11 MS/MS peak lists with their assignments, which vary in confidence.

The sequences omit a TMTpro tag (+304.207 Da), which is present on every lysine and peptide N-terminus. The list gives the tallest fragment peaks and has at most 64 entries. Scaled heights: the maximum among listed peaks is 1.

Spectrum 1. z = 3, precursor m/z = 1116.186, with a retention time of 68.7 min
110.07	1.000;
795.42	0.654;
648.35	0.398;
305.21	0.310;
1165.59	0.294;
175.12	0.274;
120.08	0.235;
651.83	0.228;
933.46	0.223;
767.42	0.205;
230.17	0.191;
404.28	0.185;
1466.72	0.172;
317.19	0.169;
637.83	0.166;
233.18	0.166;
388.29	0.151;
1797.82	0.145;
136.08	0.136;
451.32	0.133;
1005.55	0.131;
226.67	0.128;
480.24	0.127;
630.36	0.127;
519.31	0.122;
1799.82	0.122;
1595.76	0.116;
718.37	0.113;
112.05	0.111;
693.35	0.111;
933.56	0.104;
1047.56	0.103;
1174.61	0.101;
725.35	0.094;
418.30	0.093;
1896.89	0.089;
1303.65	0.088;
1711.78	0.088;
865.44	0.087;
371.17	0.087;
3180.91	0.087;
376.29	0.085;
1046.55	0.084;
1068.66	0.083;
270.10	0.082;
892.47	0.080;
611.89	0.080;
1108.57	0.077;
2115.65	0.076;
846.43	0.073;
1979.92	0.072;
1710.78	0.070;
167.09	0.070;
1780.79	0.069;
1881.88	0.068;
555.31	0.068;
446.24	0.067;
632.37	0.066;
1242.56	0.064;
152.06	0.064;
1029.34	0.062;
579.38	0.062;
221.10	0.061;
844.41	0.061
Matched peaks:
  175.12 y1 +R
  317.19 y3 +AA
  446.24 y4 +E
  630.36 y6 +AL
  846.43 y8 +SE
  933.46 y9 +S
  1046.55 y10 +L
  1174.61 y11 +Q
  1303.65 y12 +E
  1466.72 y13 +Y
  1595.76 y14 +E
  1710.78 y15 +D
  1797.82 y16 +S
  1896.89 y17 +V
  404.28 b1 +V
  519.31 b2 +D
  648.35 b3 +E
  795.42 b4 +F
  892.47 b5 +P
  1005.55 b6 +L
  1108.57 b7 +C
  1165.59 b8 +G
  651.83 b9++ +H
  725.35 b10++ +M(ox)
  1780.79 y16-NH3
  1979.92 y18-CH4SO
  376.29 a1
  767.42 a4
  371.17 int PLCG
  110.07 imm. H
  120.08 imm. F
  136.08 imm. Y
  305.21 tag ion
  1047.56 y10 isotope
  1711.78 y15 isotope
Leading candidate: VDEFPLCGHM(ox)VSDEYEQLSSEALEAAR selected as M+1 (prob. 99%)

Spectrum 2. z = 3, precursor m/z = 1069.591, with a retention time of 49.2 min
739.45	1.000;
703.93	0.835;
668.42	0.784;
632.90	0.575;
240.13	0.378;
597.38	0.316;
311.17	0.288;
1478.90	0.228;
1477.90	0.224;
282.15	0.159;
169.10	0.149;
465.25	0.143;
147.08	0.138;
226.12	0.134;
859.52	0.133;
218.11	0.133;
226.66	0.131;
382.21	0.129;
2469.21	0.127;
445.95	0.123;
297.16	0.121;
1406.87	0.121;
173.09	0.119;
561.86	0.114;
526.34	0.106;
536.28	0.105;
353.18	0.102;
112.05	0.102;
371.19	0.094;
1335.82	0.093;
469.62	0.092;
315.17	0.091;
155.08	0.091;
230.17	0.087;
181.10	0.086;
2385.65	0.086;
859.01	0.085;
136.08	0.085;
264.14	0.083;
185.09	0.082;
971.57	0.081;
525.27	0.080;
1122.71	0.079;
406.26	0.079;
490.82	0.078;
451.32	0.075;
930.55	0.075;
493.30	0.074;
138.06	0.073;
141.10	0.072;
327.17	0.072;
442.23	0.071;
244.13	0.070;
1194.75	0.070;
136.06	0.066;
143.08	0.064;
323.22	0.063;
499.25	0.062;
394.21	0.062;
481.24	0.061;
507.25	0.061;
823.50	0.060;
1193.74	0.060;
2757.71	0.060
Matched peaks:
  147.08 y1 +Q
  218.11 y2 +A
  406.26 b1 +T
  490.82 b4++ +KAA
  526.34 b5++ +A
  1122.71 b6 +A
  561.86 b6++
  1193.74 b7 +A
  597.38 b7++
  632.90 b8++ +A
  1335.82 b9 +A
  668.42 b9++
  1406.87 b10 +A
  703.93 b10++
  1477.90 b11 +A
  739.45 b11++
  823.50 b13++ +PA
  859.01 b14++ +A
  971.57 b17-H2O++
  141.10 int AP-CO
  143.08 int AA
  155.08 int AT-H2O
  169.10 int AP
  173.09 int AT
  226.12 int AAT-H2O
  240.13 int AAP
  244.13 int AAT
  311.17 int AAAP
  315.17 int AAAT
  371.19 int TAPT
  382.21 int PAAAA
  442.23 int PTTAA
  859.52 b14++ isotope
  1194.75 b7 isotope
  1478.90 b11 isotope
Leading candidate: TKAAAAAAAAAPAAAATAPTTAATTAATAAQ selected as M+1 (prob. 90%)

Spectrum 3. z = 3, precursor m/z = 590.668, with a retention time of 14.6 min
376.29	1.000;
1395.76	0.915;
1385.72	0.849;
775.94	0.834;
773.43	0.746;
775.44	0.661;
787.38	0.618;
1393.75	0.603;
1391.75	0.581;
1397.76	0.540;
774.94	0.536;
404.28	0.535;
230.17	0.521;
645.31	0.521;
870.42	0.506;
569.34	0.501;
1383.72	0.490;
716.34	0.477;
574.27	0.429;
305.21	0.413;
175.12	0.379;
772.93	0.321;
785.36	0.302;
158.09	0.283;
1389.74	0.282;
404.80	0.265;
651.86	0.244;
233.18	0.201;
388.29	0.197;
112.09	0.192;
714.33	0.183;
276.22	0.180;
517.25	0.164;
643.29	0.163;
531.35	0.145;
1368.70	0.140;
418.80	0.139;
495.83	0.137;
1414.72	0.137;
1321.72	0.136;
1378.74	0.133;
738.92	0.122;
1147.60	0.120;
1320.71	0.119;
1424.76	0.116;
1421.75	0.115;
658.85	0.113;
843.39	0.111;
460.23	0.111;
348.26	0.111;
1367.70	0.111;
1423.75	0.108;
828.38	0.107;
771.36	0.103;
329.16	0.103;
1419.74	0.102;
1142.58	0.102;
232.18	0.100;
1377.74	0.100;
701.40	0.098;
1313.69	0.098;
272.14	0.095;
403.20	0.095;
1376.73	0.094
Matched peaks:
  175.12 y1 +R
  403.20 y5
  460.23 y6 +G
  517.25 y7 +G
  574.27 y8 +G
  645.31 y9 +A
  716.34 y10 +A
  787.38 y11 +A
  404.28 b1 +V
  418.80 b2++ +K
  158.09 y1-NH3
  272.14 y3-NH3
  329.16 y4-NH3
  870.42 y12-CH4SO
  376.29 a1
  569.34 p-CH4SO+++
  112.09 imm. R-NH3
  305.21 tag ion
Leading candidate: VKM(ox)AAAGGGGGGGR (prob. 99%)

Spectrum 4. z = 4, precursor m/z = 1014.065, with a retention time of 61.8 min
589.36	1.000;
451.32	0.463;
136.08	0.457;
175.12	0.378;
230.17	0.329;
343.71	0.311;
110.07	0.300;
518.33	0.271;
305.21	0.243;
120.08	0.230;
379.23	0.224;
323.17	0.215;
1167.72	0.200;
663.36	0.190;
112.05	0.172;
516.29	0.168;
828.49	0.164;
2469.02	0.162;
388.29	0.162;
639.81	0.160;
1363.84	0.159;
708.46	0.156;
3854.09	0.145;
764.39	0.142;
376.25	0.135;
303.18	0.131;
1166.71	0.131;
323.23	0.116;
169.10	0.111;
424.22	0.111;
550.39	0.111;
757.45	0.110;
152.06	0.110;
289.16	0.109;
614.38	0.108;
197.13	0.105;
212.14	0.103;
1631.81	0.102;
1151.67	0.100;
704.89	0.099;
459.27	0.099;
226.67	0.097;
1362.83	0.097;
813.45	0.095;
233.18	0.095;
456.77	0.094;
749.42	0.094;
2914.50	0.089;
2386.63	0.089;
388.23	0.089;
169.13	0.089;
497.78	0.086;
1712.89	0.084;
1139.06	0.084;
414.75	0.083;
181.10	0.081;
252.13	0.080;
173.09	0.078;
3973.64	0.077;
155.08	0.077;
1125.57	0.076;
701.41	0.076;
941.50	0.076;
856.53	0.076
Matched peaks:
  451.32 y1 +K
  550.39 y2 +V
  708.46 y4 +GT
  1166.71 y8
  1362.83 y10 +PV
  1151.67 y19++
  376.25 b1 +A
  518.33 b3 +AA
  589.36 b4 +A
  757.45 b6 +PA
  828.49 b7 +A
  323.17 int PPQ
  110.07 imm. H
  120.08 imm. F
  305.21 tag ion
  1167.72 y8 isotope
  1363.84 y10 isotope
Leading candidate: AAAAPAATTATPPPEGAPPQPGVHNLPVPTLFGTVK selected as M+1 (prob. 85%); else something unlisted (prob. 15%)

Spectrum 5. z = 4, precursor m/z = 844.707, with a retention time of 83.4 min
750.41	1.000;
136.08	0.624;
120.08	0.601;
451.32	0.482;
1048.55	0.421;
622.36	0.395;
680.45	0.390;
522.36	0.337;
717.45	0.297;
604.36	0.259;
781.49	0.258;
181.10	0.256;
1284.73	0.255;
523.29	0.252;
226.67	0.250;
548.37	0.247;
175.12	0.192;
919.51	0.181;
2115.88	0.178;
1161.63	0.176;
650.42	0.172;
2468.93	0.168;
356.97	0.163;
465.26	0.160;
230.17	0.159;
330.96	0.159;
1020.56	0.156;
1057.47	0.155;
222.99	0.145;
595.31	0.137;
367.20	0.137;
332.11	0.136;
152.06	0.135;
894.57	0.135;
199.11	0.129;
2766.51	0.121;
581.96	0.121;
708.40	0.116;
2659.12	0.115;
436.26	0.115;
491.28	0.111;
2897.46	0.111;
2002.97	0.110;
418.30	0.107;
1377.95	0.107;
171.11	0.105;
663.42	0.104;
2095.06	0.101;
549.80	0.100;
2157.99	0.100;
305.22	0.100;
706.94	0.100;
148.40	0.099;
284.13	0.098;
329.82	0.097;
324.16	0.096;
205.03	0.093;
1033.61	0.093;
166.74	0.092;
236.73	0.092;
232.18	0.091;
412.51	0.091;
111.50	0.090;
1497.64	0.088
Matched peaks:
  451.32 y1 +K
  522.36 y2 +A
  650.42 y3 +Q
  491.28 b2 +EG
  604.36 b3 +I
  717.45 b4 +L
  919.51 b6 +SD
  1048.55 b7 +E
  1161.63 b8 +I
  1020.56 a7
  324.16 int PPE
  332.11 int SDE
  595.31 int PPETAV
  136.08 imm. Y
  305.22 tag ion
Leading candidate: EGILSDEIYCPPETAVLLGSYAVQAK selected as M+1 (prob. 90%)

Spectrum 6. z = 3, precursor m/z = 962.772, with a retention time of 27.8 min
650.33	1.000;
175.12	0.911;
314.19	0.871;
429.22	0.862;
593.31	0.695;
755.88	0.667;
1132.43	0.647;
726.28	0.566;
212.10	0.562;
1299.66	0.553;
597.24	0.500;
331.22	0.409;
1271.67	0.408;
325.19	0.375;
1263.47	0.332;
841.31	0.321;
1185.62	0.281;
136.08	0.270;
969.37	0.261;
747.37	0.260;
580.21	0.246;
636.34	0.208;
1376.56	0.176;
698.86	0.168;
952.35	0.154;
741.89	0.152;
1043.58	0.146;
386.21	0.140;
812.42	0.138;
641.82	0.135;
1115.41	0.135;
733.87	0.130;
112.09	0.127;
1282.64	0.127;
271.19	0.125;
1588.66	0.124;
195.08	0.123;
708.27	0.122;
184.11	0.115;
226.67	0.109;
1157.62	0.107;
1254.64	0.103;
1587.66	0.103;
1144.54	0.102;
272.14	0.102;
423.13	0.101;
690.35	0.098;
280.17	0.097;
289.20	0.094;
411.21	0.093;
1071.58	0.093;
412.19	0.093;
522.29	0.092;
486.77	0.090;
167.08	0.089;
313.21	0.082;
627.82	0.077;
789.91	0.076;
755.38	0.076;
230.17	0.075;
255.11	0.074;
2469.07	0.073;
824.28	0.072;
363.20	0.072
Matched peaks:
  175.12 y1 +R
  331.22 y2 +R
  597.24 y4 +C(triox)D
  726.28 y5 +E
  841.31 y6 +D
  969.37 y7 +Q
  1132.43 y8 +Y
  1263.47 y9 +M
  1376.56 y10 +L
  1587.66 y12 +PN
  1071.58 b7
  1185.62 b8 +N
  593.31 b8++
  1299.66 b9 +N
  650.33 b9++
  698.86 b10++ +P
  755.88 b11++ +N
  812.42 b12++ +L
  313.21 y2-H2O
  314.19 y2-NH3
  429.22 y3-NH3
  580.21 y4-NH3
  708.27 y5-H2O
  824.28 y6-NH3
  952.35 y7-NH3
  1115.41 y8-NH3
  1282.64 b9-NH3
  641.82 b9-NH3++
  690.35 b10-NH3++
  747.37 b11-NH3++
  1043.58 a7
  1157.62 a8
  1271.67 a9
  184.11 int NP-CO
  212.10 int NP
  272.14 int DR
  325.19 int PNL
  423.13 int C(triox)DR
  112.09 imm. R-NH3
  136.08 imm. Y
  1588.66 y12 isotope
Leading candidate: YRTTSSANNPNLMYQDEC(triox)DRR (prob. 90%)

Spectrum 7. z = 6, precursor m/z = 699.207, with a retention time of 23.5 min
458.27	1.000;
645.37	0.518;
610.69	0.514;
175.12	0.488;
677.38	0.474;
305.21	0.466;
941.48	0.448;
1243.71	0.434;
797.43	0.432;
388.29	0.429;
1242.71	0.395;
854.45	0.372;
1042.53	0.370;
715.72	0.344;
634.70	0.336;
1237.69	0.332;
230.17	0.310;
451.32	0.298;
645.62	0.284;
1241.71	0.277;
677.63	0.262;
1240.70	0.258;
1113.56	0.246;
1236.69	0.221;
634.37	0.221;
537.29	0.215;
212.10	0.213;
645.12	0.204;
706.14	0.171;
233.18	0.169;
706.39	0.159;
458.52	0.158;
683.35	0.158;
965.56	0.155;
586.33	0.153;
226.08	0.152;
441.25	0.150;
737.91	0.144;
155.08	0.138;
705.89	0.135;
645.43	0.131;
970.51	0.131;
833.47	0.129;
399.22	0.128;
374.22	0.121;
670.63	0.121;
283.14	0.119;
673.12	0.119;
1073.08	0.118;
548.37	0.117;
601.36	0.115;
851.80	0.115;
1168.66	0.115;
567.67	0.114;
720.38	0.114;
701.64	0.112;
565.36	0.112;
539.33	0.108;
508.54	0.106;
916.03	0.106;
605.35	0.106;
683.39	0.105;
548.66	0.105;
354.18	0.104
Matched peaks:
  175.12 y1 +R
  458.27 y4 +PSV
  586.33 y5 +Q
  797.43 y7 +PN
  399.22 y7++
  854.45 y8 +G
  941.48 y9 +S
  1042.53 y10 +T
  1113.56 y11 +A
  548.66 b13+++
  567.67 b14+++ +G
  610.69 b15+++ +E
  634.37 b16+++ +A
  677.38 b17+++ +E
  1073.08 b18++ +D
  715.72 b18+++
  441.25 y4-NH3
  683.35 y6-NH3
  305.21 tag ion
  634.70 b16+++ isotope
Leading candidate: SRGPPRPRPAPAVGEAEDKENQQATSGPNQPSVR selected as M+1 (prob. 75%); else SRGPPRPRPAPAVGEAEDKEN(deam)QQATSGPNQPSVR (prob. 10%); else something unlisted (prob. 15%)
A deamidated peptide is hard to tell from a heavier isotope of the unmodified one.

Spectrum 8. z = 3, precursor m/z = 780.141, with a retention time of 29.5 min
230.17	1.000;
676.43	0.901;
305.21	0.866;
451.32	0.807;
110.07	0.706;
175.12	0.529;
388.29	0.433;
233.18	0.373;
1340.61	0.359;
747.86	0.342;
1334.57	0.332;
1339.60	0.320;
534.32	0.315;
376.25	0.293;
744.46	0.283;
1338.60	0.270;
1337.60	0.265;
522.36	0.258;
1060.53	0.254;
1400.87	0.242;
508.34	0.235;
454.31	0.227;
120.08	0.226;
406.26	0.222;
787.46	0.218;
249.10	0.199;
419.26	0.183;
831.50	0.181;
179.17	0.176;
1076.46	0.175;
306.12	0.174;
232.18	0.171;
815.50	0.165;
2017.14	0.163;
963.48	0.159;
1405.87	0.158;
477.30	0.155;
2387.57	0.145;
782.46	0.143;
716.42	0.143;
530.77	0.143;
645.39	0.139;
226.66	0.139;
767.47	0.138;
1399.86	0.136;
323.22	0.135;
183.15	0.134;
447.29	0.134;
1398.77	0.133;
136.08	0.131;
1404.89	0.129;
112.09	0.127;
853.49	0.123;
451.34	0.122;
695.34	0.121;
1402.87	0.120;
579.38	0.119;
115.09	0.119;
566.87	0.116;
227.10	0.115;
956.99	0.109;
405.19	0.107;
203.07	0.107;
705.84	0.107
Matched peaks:
  451.32 y1 +K
  508.34 y2 +G
  579.38 y3 +A
  676.43 y4 +P
  406.26 b1 +T
  477.30 b2 +A
  534.32 b3 +G
  744.46 b5 +PI
  815.50 b6 +A
  767.47 b10++
  831.50 b11++ +Q
  787.46 y5-NH3
  305.21 tag ion
Leading candidate: TAGPIASAQKQPAGK selected as M+1 (prob. 99%)

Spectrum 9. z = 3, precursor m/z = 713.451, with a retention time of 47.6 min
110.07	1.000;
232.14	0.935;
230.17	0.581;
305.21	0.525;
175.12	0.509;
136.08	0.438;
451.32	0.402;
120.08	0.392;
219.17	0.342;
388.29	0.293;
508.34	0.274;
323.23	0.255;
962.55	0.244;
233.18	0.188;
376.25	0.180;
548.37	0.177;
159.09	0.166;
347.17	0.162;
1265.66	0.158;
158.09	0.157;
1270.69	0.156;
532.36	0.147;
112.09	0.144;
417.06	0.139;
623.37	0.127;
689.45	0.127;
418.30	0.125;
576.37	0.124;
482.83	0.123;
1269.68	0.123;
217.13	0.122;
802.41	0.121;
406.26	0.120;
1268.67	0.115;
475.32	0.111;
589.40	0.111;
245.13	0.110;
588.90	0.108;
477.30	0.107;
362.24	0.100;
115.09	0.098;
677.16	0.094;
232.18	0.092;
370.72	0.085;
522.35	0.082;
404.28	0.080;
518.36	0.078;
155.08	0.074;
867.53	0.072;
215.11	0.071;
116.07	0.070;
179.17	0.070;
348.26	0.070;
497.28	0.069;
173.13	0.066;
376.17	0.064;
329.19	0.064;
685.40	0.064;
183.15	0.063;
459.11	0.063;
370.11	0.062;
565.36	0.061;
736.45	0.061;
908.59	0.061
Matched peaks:
  451.32 y1 +K
  508.34 y2 +G
  623.37 y3 +N(deam)
  736.45 y4 +L
  962.55 y6 +PE
  376.25 b1 +A
  475.32 b2 +V
  482.83 b4++ +GK
  532.36 b5++ +V
  588.90 b6++ +I
  348.26 a1
  305.21 tag ion
  589.40 b6++ isotope
Leading candidate: AVGKVIPELN(deam)GK (prob. 99%)

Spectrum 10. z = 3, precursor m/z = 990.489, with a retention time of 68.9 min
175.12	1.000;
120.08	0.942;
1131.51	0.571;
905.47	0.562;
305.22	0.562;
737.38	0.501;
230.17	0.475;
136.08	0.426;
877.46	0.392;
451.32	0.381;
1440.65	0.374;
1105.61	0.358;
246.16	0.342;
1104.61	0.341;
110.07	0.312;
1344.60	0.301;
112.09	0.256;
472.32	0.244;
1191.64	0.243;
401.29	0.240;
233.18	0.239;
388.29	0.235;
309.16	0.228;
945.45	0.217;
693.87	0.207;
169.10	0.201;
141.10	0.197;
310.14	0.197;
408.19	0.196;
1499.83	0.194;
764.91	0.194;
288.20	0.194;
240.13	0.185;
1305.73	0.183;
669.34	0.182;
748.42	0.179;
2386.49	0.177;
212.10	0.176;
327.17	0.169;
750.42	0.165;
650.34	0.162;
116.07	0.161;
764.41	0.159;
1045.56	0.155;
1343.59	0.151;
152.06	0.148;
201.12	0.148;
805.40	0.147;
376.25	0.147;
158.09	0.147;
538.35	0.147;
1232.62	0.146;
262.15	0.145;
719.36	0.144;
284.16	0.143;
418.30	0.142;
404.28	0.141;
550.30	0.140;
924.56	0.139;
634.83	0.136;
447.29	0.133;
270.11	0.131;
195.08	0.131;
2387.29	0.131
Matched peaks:
  175.12 y1 +R
  669.34 y5
  945.45 y7 +FE
  1131.51 y9 +GE
  1343.59 y11 +PD
  1440.65 y12 +P
  764.41 b10++
  158.09 y1-NH3
  408.19 y3-NH3
  270.11 int PDG
  310.14 int PPD
  112.09 imm. R-NH3
  120.08 imm. F
  136.08 imm. Y
  305.22 tag ion
  764.91 b10++ isotope
  1344.60 y11 isotope
Leading candidate: FENDRTISFIPPDGEFELMSYR selected as M+2 (prob. 85%); else something unlisted (prob. 15%)

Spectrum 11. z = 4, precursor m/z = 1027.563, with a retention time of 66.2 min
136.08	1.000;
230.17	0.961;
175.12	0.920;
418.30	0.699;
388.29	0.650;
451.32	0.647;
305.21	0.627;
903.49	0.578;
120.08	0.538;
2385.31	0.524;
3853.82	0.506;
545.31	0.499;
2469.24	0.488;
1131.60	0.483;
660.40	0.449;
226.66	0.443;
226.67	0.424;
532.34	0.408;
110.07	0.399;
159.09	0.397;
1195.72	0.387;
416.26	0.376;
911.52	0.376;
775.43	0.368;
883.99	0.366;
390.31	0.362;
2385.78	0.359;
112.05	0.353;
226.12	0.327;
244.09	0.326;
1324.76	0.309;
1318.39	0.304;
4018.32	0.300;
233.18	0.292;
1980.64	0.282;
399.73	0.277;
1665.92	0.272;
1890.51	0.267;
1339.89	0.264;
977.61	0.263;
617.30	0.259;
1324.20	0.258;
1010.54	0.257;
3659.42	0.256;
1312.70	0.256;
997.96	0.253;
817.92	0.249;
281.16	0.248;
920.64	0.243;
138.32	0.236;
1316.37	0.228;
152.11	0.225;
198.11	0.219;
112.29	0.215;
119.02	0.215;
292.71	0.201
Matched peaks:
  175.12 y1 +R
  416.26 y3 +LQ
  545.31 y4 +E
  977.61 y5 +K
  1195.72 y7 +FA
  1324.76 y8 +E
  1665.92 y11 +NNL
  883.99 y12++ +T
  418.30 b1 +L
  532.34 b2 +N
  660.40 b3 +Q
  775.43 b4 +D
  903.49 b5 +Q
  1131.60 b7 +LD
  390.31 a1
  120.08 imm. F
  136.08 imm. Y
  305.21 tag ion
Leading candidate: LNQDQLDAVSKYQEVTNNLEFAKELQR selected as M+1 (prob. 95%)

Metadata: The material is from Homo sapiens. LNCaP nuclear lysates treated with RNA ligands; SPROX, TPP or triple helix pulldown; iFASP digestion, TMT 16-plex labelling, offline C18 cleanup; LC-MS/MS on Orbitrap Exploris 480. Recorded for this sample: strain: LNCaP; material: nuclear lysate. Proteolysis was carried out with trypsin. These are HCD spectra acquired on Orbitrap Exploris 480.